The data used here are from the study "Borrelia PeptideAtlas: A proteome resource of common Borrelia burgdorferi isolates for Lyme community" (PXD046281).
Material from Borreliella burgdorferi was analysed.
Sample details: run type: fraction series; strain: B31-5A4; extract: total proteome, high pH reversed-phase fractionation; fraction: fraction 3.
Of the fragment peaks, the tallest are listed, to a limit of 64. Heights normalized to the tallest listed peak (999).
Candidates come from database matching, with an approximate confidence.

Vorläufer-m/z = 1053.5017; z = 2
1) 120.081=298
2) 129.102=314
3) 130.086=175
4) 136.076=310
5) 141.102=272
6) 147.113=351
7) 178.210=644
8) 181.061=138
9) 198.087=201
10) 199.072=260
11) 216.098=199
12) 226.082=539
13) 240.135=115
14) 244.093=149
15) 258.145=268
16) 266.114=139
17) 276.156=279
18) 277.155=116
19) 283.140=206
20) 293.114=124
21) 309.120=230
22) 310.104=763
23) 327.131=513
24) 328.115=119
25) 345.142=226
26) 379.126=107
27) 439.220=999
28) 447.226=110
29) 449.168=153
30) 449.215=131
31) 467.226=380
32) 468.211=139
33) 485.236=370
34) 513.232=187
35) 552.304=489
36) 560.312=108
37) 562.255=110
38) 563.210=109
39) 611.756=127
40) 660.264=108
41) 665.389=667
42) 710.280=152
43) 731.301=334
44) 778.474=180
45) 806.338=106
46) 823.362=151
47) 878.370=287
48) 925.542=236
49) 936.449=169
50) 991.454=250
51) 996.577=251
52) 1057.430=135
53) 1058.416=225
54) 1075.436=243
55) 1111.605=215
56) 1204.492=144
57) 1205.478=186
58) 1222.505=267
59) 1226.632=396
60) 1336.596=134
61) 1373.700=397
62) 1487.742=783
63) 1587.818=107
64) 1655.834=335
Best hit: [+42.0106]-ENM[+15.9949]SVNFDDAFILIYEK - 0.90
PTMs: acetylation on the N-terminus and oxidation on M3
Molecular formula: C95H140N20O32S
Monoisotopic mass: 2104.9663 Da
Share of listed intensity explained: 43%
Neutral mass: 2104.989 Da
Peak annotations: y1 147.113 | y2 276.156 | y3 439.220 | y4 552.304 | y5 665.389 | y6 778.474 | y7 925.542 | y8 996.577 | y9 1111.605 | y10 1226.632 | y11 1373.700 | y12 1487.742 | y1-H2O 129.102 | y1-NH3 130.086 | y2-H2O 258.145 | y14-H2O 1655.834 | internal DAFI 447.226 | internal FDDA 449.168 | F immonium 120.081 | Y immonium 136.076 | y2 iso1 277.155